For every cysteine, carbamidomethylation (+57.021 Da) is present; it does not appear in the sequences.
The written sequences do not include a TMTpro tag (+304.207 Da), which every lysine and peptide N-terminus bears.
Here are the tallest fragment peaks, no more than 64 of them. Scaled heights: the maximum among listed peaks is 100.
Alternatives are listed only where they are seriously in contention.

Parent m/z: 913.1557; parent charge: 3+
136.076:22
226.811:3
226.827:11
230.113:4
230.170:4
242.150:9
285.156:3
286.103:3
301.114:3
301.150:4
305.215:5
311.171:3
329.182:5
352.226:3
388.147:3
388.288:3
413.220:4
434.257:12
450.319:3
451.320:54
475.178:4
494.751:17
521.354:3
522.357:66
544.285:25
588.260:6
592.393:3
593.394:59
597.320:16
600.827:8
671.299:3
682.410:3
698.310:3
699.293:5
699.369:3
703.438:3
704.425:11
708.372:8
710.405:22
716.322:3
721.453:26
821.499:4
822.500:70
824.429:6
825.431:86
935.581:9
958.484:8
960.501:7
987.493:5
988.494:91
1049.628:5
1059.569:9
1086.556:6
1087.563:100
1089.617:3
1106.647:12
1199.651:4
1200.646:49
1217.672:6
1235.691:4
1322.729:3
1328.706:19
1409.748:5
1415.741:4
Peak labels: 136.076 -> immonium Y, 230.113 -> internal TQ, 242.150 -> internal LQ, 285.156 -> internal GNI, 301.114 -> internal EGN, 301.150 -> internal TQA, 305.215 -> whole tag, 311.171 -> internal LQS-H2O, 329.182 -> internal LQS, 388.147 -> internal SEGN, 434.257 -> b1, 451.320 -> y1, 522.357 -> y2, 593.394 -> y3, 597.320 -> b2, 682.410 -> a3, 703.438 -> y4-H2O, 704.425 -> y4-NH3, 710.405 -> b3, 721.453 -> y4, 822.500 -> y5, 825.431 -> b4, 935.581 -> y6, 960.501 -> a5, 988.494 -> b5, 1049.628 -> y7, 1059.569 -> a6, 1087.563 -> b6, 1089.617 -> y8-NH3, 1106.647 -> y8, 1200.646 -> b7, 1217.672 -> y9-H2O, 1235.691 -> y9, 1322.729 -> y10, 1328.706 -> b8, 1409.748 -> y11, 1415.741 -> b9
Best candidate: EYIDYVLQSSEGNITQAAK
Assignment confidence: firm
Modifications: only the fixed ones
Chemical formula: C109[13C]14H195N25[15N]4O40
Precursor mass error: -0.5 ppm
Explained intensity: 84%
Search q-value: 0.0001
From protein: Conserved two-component system, regulatory protein (Bd3366, Q6MI14)
Location: 136-154
Organism: Bdellovibrio bacteriovorus
Residues whose order the peaks leave open: none

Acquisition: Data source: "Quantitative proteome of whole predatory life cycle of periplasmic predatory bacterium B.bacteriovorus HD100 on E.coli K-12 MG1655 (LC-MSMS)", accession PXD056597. Species of origin: Bdellovibrio bacteriovorus HD100. Sample details: strain: HD100 and K-12 MG1655; material: cell pellet; genotype: wild type; medium: Ca/HEPES buffer. The digest was prepared with trypsin. The mass spectrometer used for acquisition was Orbitrap Fusion Lumos.